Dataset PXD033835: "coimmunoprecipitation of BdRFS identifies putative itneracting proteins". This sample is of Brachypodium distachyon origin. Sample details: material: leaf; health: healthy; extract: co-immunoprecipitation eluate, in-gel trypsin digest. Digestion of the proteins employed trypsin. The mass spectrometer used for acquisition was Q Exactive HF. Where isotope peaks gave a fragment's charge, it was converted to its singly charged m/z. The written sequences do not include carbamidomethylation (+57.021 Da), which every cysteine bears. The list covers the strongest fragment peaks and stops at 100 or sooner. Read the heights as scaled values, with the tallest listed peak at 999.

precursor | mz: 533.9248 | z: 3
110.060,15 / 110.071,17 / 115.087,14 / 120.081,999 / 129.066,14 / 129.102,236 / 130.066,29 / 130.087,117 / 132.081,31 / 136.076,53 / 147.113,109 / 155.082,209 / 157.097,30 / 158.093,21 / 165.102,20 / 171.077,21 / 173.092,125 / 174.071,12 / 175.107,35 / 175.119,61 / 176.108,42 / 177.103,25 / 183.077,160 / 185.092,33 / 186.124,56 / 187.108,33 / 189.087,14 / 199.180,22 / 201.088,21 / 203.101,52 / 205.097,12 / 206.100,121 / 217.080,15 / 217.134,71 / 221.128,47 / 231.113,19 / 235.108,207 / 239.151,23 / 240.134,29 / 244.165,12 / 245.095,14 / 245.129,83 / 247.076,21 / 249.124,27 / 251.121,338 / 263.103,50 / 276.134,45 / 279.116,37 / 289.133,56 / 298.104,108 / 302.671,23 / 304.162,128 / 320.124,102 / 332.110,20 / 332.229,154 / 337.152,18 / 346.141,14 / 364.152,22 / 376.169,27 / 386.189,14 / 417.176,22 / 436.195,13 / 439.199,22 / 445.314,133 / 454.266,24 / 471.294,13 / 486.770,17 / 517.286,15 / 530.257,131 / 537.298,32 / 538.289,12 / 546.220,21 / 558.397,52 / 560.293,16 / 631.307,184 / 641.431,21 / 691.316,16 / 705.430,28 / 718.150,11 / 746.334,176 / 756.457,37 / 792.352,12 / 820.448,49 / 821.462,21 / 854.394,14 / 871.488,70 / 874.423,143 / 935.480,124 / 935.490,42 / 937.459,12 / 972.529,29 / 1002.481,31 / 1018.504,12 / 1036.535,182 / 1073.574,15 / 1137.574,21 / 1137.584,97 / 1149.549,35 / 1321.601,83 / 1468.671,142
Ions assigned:
147.11	y1 +K
332.23	y3 +GK
445.31	y4 +L
558.40	y5 +I
705.43	y6 +M[+15.9949]
935.49	y8 +DD
1036.54	y9 +T
1137.58	y10 +T
201.09	b2 +EA
129.10	y1-H2O
130.09	y1-NH3
641.43	y6-CH4SO
756.46	y7-CH4SO
871.49	y8-CH4SO
560.29	y10-H2O++
183.08	b2-H2O
298.10	b3-H2O
546.22	b5-H2O
173.09	a2
332.11	int(TDD)
346.14	int(DFT-H2O)
364.15	int(DFT)
120.08	immonium F
Peptide: EADFTTDDM[+15.9949]ILGKK (99%)
PTMs: oxidation on M9
Elemental formula: C68H110N16O26S
Calculated mass: 1598.7498 Da
Error: +1.7 ppm
Share of listed intensity explained: 42%
Backbone bonds with an ion: 9 of 13
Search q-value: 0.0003
Protein match: NAD-dependent epimerase/dehydratase domain-containing protein (LOC100821428, I1IIN2)
Position in protein: 361-374
Taxon: Brachypodium distachyon
Precursor neutral mass: 1598.753 Da
Residues whose order the peaks leave open: E1-A2, D3-F4, G12-K13